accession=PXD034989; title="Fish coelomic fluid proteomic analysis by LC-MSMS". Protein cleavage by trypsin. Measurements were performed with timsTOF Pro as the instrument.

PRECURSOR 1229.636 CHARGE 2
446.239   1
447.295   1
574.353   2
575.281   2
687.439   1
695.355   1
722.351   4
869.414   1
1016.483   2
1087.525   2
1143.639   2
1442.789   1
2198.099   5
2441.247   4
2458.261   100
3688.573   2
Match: IFGQEFFFADLNNDLIQSVIK
Probability: 99%
Formula: C116H172N26O33 | Residues the ladder does not order: I1-F2, G3-Q4, D10-L11, N12-L15, Q17-K21
Matched peaks: 574.353 -> y5; 687.439 -> y6; 1143.639 -> y10; 1442.789 -> y13; 2198.099 -> y19; 446.239 -> b4; 575.281 -> b5; 722.351 -> b6; 869.414 -> b7; 1016.483 -> b8; 1087.525 -> b9; 2458.261 -> parent